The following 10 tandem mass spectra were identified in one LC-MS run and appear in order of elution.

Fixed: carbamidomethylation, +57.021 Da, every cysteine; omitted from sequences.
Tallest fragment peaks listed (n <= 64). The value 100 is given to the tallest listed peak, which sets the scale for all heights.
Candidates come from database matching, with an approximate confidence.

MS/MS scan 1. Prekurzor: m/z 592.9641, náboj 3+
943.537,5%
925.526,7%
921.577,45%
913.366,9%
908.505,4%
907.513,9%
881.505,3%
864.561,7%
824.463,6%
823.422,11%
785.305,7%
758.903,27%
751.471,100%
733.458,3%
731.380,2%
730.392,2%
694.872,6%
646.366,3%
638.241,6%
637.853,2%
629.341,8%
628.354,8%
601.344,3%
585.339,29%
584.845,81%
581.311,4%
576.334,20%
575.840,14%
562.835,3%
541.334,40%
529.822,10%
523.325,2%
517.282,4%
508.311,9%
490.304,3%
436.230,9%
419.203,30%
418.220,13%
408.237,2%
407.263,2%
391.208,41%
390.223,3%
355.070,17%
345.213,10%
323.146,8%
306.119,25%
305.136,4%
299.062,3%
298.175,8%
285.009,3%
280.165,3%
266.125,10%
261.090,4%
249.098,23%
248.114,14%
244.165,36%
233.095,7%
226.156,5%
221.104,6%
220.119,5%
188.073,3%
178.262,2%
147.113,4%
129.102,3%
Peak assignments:
a_2 233.095
b_2 261.090
y_8²⁺ 517.282
y_9²⁺ 581.311
y_10-NH3²⁺ 629.341
y_10²⁺ 637.853
y_11²⁺ 694.872
y_12²⁺ 730.392
y_13²⁺ 758.903
y_14²⁺ 823.422
First choice: MEGANIQPNRVTYQR
Certainty: 90%
Bond coverage: 7 of 14 | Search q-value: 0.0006
Likely interfering peptide: QHGIPIPVTPK [z=2] - y_1 147.113, y_2 244.165, b_2 266.125, b_3 323.146, y_3 345.213, b_4 436.230, y_5 541.334, b_6 646.366, y_7 751.471, y_8 864.561, y_9 921.577, b_9 943.537

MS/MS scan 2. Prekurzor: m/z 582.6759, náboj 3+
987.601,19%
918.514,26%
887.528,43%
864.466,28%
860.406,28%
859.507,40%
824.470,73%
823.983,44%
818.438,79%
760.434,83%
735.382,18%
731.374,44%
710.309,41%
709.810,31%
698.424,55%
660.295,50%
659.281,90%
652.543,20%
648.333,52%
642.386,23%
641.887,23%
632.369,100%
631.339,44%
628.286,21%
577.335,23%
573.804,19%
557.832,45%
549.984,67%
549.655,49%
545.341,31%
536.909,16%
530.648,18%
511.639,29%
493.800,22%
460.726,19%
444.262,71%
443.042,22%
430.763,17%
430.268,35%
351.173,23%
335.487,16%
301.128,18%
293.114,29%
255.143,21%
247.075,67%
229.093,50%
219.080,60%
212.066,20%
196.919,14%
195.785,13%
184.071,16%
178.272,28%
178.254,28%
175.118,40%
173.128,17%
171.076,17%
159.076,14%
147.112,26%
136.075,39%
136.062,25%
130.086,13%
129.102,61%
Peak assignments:
a_2 129.102
y_1 175.118
b_4 351.173
b_9²⁺ 444.262
b_10²⁺ 493.800
y_14³⁺ 511.639
y_15³⁺ 530.648
y_5 545.341
y_16³⁺ 549.655
b_11²⁺ 557.832
y_6 632.369
y_12²⁺ 641.887
y_12²⁺ M+1 642.386
y_13²⁺ 698.424
y_7 760.434
y_16²⁺ 823.983
y_8 859.507
b_9 887.528
First choice: VGGHLRPGIVQSGSIIR
Certainty: 99%
Bond coverage: 10 of 16 | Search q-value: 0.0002

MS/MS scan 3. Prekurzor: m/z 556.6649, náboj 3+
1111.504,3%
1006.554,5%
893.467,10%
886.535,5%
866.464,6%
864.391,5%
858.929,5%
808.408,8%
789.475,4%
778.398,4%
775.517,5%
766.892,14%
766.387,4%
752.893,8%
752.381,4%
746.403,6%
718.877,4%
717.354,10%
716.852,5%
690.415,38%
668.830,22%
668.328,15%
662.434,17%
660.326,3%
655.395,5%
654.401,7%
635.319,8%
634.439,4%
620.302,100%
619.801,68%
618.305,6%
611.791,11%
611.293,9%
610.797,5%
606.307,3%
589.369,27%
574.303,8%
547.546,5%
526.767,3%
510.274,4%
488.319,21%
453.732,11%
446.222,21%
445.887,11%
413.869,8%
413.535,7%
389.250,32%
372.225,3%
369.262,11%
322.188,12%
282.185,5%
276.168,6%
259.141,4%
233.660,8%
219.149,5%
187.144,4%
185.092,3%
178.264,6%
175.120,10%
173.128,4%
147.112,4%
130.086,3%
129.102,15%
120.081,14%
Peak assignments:
b_2-NH3²⁺ 120.081
y_1-H2O 129.102
y_1-NH3 130.086
y_1 147.112
b_4²⁺ 233.660
b_5²⁺ 282.185
b_3 369.262
y_5 618.305
a_6 634.439
b_6 662.434
y_6 746.403
b_7 775.517
y_7 893.467
y_8 1006.554
First choice: RVLPPVIFKDENLK
Certainty: 90%
Bond coverage: 8 of 13 | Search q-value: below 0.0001
Likely interfering peptide: KCDLHRLEEGPPVTTVLTR [z=4] - y_1 175.120, y_2 276.168, y_3 389.250, y_4 488.319, y_5 589.369, y_6 690.415, y_8 886.535

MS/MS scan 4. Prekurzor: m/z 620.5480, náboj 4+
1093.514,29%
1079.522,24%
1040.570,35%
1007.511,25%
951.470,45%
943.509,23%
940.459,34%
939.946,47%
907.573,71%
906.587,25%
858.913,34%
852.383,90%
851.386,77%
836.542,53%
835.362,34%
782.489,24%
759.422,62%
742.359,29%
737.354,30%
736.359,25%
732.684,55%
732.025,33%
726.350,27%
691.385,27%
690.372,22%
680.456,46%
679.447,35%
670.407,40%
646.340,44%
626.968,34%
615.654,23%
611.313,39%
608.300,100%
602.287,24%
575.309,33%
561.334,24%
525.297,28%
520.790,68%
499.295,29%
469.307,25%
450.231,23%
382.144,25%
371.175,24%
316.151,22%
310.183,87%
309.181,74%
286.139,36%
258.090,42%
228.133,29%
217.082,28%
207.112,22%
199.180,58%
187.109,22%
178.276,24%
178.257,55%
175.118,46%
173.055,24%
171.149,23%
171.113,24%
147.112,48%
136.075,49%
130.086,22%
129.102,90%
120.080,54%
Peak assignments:
y_1-H2O 129.102
y_1-NH3 130.086
imm Y 136.075
y_1 147.112
b_2 173.055
b_3 286.139
y_5 561.334
y_16³⁺ 626.968
y_6 690.372
y_13²⁺ 737.354
y_16²⁺ 939.946
First choice: DGLTDVYNKIHMGNCAENTAKK
Certainty: 90%
Bond coverage: 7 of 21 | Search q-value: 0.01

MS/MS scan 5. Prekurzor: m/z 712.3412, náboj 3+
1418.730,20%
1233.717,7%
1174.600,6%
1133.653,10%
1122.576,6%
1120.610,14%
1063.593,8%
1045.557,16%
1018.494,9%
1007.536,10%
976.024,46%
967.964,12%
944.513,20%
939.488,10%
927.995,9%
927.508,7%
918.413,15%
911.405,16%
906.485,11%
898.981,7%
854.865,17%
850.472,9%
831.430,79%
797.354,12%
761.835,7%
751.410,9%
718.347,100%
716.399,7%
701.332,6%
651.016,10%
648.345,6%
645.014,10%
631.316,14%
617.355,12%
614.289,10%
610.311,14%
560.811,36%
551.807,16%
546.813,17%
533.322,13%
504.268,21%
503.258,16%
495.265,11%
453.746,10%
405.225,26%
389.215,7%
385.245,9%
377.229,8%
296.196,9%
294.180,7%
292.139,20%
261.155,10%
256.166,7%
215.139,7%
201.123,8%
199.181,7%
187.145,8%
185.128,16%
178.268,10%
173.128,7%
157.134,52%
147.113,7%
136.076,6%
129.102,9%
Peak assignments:
imm Y 136.076
a_2 173.128
b_2 201.123
b_3-H2O 296.196
y_12²⁺ 761.835
y_13²⁺ 797.354
y_14²⁺ 854.865
y_15²⁺ 911.405
y_16²⁺ 967.964
First choice: VTLLDASEYECEVEKHGR
Certainty: 90%
Bond coverage: 5 of 17 | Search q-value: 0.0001
Likely interfering peptide: ALPGHLKPFETLLSQNQGGK [z=3] - y_1 147.113, b_2 185.128, y_3 261.155, y_4 389.215, y_5 503.258, y_6 631.316, y_7 718.347, y_8 831.430, y_9 944.513, y_11 1174.600, y_13 1418.730

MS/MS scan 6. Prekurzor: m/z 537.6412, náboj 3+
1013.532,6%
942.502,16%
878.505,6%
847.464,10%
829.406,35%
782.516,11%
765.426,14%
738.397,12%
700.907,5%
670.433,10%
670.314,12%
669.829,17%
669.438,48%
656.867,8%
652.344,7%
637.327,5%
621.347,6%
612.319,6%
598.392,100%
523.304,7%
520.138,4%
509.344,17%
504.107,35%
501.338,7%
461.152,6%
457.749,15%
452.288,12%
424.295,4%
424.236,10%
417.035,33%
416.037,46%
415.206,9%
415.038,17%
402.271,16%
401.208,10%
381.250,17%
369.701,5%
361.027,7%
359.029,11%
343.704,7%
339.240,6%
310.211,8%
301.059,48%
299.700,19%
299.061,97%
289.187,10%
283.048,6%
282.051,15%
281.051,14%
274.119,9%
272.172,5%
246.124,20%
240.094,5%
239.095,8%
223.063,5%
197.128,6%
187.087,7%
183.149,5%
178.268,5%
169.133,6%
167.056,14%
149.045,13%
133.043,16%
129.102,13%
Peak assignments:
y_1-H2O 129.102
imm C(cam) 133.043
y_3 289.187
y_6²⁺ 299.700
internal PVL 310.211
b_3 339.240
internal PIGL 381.250
y_4 402.271
b_7²⁺ 415.206
internal PVLAA 452.288
y_5 501.338
b_5 509.344
y_6 598.392
b_6-NH3 652.344
y_7 669.438
y_8 782.516
b_7 829.406
b_8 942.502
b_9 1013.532
First choice: KPIGLCCIAPVLAAK
Certainty: 99%
Bond coverage: 8 of 14 | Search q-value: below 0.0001

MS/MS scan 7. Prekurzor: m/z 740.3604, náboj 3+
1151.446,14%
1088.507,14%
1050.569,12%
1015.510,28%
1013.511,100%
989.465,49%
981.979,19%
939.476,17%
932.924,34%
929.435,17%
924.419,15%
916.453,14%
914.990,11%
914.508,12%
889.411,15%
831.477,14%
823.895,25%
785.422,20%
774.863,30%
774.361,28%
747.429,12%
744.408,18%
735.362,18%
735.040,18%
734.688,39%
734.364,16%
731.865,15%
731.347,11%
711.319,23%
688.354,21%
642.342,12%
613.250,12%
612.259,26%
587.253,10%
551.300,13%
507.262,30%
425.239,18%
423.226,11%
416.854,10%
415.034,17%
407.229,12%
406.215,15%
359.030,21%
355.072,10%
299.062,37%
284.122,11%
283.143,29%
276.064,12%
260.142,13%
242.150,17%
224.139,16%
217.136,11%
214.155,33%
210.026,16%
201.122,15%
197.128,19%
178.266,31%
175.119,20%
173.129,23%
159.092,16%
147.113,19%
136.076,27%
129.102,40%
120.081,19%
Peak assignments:
imm Y 136.076
internal LS-CO 173.129
y_1 175.119
internal LS 201.122
a_2 214.155
b_2-H2O 224.139
b_2 242.150
internal MK 260.142
internal CD 276.064
b_4-NH3 425.239
y_8²⁺ 507.262
y_4 551.300
y_5 688.354
parent-H2O³⁺ 734.364
parent-NH3³⁺ 734.688
y_12²⁺ 774.361
y_12²⁺ M+1 774.863
y_13²⁺ 823.895
y_14²⁺ 889.411
y_7 916.453
y_15-NH3²⁺ 924.419
b_8-H2O 929.435
y_15²⁺ 932.924
y_16²⁺ 989.465
y_8 1013.511
First choice: QLLSMVCDMKPEVHVNYR
Certainty: 99%
Bond coverage: 10 of 17 | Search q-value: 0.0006

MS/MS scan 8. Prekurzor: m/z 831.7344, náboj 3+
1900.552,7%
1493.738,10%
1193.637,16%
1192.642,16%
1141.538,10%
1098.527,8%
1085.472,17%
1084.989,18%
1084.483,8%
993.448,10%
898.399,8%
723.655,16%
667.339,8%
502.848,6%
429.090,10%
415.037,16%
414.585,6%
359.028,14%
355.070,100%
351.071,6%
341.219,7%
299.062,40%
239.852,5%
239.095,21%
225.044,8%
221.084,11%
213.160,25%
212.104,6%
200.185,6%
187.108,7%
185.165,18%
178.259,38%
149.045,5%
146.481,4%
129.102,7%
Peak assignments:
a_2 185.165
y_2 187.108
b_2 213.160
y_8 898.399
y_20²⁺ 1084.483
y_20²⁺ M+1 1084.989
y_10 1098.527
y_14 1493.738
First choice: LVLPMDDSEPALNSLDDTRHSPA
Certainty: 90%
Bond coverage: 6 of 22 | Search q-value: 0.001

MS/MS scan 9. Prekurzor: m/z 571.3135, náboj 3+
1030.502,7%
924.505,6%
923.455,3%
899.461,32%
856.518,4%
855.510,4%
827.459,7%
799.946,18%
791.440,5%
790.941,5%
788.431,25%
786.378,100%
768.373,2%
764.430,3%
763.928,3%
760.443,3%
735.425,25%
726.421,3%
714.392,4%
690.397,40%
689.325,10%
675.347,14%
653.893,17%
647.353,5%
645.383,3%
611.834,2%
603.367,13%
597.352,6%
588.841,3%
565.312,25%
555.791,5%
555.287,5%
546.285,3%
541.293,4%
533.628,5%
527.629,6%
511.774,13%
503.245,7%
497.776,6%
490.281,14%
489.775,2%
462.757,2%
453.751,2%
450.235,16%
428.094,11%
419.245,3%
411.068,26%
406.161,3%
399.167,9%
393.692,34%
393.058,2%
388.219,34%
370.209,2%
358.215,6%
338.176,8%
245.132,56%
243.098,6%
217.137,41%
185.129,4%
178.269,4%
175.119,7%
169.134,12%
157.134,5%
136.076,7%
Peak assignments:
imm Y 136.076
y_1 175.119
b_2 243.098
b_5²⁺ 338.176
b_3 406.161
y_3 419.245
y_8-H2O²⁺ 453.751
y_8²⁺ 462.757
y_4 490.281
b_8²⁺ 511.774
b_9-H2O²⁺ 546.285
b_9²⁺ 555.287
b_9²⁺ M+1 555.791
parent-H2O³⁺ 565.312
y_10-NH3²⁺ 588.841
y_10²⁺ 597.352
y_5 603.367
b_10²⁺ 611.834
y_11-NH3²⁺ 645.383
b_11²⁺ 647.353
y_11²⁺ 653.893
b_5 675.347
y_6 690.397
y_12-H2O²⁺ 726.421
y_12²⁺ 735.425
b_6 788.431
y_13-H2O²⁺ 790.941
y_13-NH3²⁺ 791.440
y_13²⁺ 799.946
y_7 827.459
y_8 924.505
First choice: [Acetyl]-AEYLRLPHSLAMIR
Certainty: 99%
Bond coverage: 12 of 13 | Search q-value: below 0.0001
Likely interfering peptide: IMLPWDPSGK [z=2] - b_2 245.132, b_3 358.215, y_4 388.219, y_5 503.245, y_6 689.325, y_7 786.378, y_8 899.461, y_9 1030.502

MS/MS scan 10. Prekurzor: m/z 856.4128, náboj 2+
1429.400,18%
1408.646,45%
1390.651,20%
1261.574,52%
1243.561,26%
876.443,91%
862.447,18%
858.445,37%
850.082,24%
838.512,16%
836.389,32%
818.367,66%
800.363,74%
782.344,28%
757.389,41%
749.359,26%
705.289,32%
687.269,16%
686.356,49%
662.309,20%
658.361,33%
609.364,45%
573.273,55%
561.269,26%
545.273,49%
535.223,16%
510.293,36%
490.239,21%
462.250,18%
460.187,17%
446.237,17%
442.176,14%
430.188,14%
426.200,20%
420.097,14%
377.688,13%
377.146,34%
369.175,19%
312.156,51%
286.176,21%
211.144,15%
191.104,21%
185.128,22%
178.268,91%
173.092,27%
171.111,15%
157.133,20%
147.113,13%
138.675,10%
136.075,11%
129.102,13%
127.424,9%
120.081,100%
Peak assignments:
imm F 120.081
internal LA-CO 157.133
y_2-H2O 173.092
internal LA 185.128
y_2 191.104
internal LP 211.144
y_3-H2O 286.176
internal PVD 312.156
b_4 377.146
internal PVDGG 426.200
b_5-H2O 460.187
b_6 535.223
internal PVDGGF 573.273
y_7-H2O 662.309
b_8-H2O 705.289
b_9-H2O 818.367
b_9 836.389
y_9-H2O 858.445
y_9 876.443
b_14-H2O 1243.561
b_14 1261.574
b_15-H2O 1390.651
b_15 1408.646
First choice: SGMTTGSTLPVDGGFLAT
Certainty: 90%
Bond coverage: 6 of 17 | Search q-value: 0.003

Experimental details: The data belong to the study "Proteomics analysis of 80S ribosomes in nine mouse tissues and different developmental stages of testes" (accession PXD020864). The origin of the sample is Mus musculus. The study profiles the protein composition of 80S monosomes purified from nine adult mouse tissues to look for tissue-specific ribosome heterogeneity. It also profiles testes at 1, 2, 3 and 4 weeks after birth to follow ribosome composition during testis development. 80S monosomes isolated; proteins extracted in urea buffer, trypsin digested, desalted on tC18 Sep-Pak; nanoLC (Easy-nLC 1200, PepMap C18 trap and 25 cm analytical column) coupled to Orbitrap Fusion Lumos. Conditions of this sample: material: kidney; time: adult; extract: 80S ribosome (monosome) proteins. Protease used: trypsin. The fragmentation method was HCD, and the measurements were made on Orbitrap Fusion Lumos.